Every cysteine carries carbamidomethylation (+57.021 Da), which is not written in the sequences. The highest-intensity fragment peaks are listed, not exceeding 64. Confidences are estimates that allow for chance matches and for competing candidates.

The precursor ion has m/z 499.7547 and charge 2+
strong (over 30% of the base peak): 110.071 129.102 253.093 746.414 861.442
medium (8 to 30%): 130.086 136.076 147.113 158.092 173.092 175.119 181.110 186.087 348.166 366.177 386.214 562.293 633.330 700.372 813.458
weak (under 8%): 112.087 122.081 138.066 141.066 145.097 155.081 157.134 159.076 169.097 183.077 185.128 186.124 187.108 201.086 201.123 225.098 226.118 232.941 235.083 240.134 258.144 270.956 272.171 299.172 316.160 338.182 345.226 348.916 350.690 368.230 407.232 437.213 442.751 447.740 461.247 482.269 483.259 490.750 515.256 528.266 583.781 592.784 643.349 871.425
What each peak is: 175.119 y1 +R, 461.247 y5, 562.293 y6 +T, 633.330 y7 +A, 746.414 y8 +I, 861.442 y9 +D, 253.093 b2 +HD, 366.177 b3 +I, 437.213 b4 +A, 158.092 y1-NH3, 316.160 y3-NH3, 386.214 y4-H2O, 235.083 b2-H2O, 348.166 b3-H2O, 225.098 a2, 338.182 a3, 490.750 precursor-H2O++, 141.066 int TG-H2O, 145.097 int AT-CO, 155.081 int AT-H2O, 157.134 int IA-CO, 159.076 int TG, 173.092 int AT, 185.128 int IA, 110.071 Imm-H, 112.087 Imm-R-NH3
Proposed peptide: HDIATGATGR (prob. 99%)
Formula: C40H67N15O15
Calculated mass: 997.4941 Da
Mass error: +0.7 ppm
Matched intensity: 63%
Bond coverage: 6 of 9
Order not fixed by the main ion series: G6-G9

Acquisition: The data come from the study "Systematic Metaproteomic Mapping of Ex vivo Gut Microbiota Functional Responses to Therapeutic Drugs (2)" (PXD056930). The sample: organism: human gut metagenome; material: feces (ex vivo cultured gut microbiota). The protein sample was treated with trypsin for digestion. Fragmentation by HCD; spectra measured on Orbitrap Exploris 480.